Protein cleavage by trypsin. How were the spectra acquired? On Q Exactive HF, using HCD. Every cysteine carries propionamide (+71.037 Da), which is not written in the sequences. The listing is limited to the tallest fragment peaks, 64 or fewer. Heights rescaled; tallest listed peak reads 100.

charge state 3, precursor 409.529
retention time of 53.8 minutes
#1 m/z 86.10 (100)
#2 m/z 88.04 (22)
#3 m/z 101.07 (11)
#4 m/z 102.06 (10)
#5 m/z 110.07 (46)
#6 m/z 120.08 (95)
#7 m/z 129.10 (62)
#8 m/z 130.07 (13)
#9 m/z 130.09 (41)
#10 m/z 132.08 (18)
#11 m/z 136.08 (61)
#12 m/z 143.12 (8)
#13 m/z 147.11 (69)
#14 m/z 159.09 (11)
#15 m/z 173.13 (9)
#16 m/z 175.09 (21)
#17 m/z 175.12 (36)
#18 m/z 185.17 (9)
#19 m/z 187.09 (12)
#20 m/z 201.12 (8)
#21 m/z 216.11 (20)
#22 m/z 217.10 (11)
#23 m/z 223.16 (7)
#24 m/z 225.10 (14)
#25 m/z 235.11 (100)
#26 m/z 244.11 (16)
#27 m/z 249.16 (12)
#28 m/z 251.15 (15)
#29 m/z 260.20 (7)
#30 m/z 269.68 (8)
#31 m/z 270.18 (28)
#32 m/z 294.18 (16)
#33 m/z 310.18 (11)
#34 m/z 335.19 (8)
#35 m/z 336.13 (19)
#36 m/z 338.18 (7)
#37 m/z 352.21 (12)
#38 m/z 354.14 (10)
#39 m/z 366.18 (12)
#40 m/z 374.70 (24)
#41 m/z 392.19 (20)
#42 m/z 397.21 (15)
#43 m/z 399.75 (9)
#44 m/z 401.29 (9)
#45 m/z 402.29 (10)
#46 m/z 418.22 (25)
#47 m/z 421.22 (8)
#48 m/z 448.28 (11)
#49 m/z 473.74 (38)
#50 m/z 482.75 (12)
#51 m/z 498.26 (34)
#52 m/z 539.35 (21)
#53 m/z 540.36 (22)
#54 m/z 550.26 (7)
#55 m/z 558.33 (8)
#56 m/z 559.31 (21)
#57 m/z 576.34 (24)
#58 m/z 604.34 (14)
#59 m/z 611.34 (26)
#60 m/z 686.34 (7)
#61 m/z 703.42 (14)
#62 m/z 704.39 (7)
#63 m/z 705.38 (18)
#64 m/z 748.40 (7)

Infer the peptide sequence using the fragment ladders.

With m/z 409.529 and charge 3+, the precursor has a neutral mass of 1225.565 Da.

Take water plus a proton (19.018) as the start and read the y series from the C-terminus:
y1 147.11: +128.09 = K
y2 310.18: +163.07 = Y
y3 397.21: +87.03 = S
y4 498.26: +101.05 = T
y5 611.34: +113.08 = L/I
y6 748.40: +137.06 = H
Last y ion to whole peptide (MH+): 478.17 = a gap of unknown composition

Together the steps give [478.17 Da]HLTSYK, with each open stretch written as its mass. L is written for L/I.

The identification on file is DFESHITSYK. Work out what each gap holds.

- DFES: calculated 478.170, observed 478.17
Total: 1225.562 Da calculated, 1225.565 Da from the precursor.

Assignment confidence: confident
Marked peaks:
m/z 147.11: y1 +K
m/z 310.18: y2 +Y
m/z 397.21: y3 +S
m/z 498.26: y4 +T
m/z 611.34: y5 +I
m/z 748.40: y6 +H
m/z 374.70: y6(2+)
m/z 418.22: y7(2+) +S
m/z 129.10: y1-H2O
m/z 130.09: y1-NH3
m/z 473.74: y8-H2O(2+)
m/z 88.04: a1
m/z 235.11: a2
m/z 223.16: HI-CO internal
m/z 225.10: SH internal
m/z 251.15: HI internal
m/z 336.13: ESH-H2O internal
m/z 338.18: SHI internal
m/z 354.14: ESH internal
m/z 86.10: immonium L/I
m/z 102.06: immonium E
m/z 110.07: immonium H
m/z 120.08: immonium F
m/z 136.08: immonium Y